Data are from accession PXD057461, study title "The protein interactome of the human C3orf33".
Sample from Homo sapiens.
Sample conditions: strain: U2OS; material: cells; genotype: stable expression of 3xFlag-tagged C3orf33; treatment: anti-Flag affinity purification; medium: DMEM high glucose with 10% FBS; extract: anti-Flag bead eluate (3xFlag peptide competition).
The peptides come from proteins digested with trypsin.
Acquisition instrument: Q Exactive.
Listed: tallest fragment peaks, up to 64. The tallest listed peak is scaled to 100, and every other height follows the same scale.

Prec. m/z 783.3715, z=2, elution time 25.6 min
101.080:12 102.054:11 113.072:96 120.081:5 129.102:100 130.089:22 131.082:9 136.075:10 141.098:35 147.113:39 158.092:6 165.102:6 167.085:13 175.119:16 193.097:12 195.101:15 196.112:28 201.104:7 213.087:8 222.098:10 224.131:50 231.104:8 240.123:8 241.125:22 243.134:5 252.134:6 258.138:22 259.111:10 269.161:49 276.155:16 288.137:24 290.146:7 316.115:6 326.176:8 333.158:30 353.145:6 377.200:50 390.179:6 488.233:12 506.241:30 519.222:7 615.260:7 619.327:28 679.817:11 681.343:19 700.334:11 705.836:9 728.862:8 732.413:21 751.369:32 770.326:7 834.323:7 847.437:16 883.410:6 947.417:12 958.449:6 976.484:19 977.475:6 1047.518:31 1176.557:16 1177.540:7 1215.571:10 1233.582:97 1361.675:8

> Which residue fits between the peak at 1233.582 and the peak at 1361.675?
The gap is 128.093, which matches lysine (K), residue mass 128.095.

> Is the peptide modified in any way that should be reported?
Yes, modified as follows: carbamidomethylation on the N-terminus and oxidation on M1.

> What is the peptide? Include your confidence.
(cam)-M(ox)KGEAEDILETEK
Certainty: high, 90%

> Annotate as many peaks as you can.
147.113: y1; 276.155: y2; 377.200: y3; 506.241: y4; 619.327: y5; 732.413: y6; 847.437: y7; 976.484: y8; 1047.518: y9; 1176.557: y10; 1233.582: y11; 1361.675: y12; 681.343: y12^2; 333.158: b2; 390.179: b3; 519.222: b4; 834.323: b7; 947.417: b8; 129.102: y1-H2O; 488.233: y4-H2O; 1215.571: y11-H2O; 269.161: b2-CH4SO; 770.326: b7-CH4SO; 883.410: b8-CH4SO; 751.369: parent-CH4SO^2; 243.134: internal LE; 316.115: internal AED; 102.054: imm(E)

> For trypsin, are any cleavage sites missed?
The enzyme failed to cut after K2, giving a count of 1.

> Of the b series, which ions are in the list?
b2, b3, b4, b7 and b8.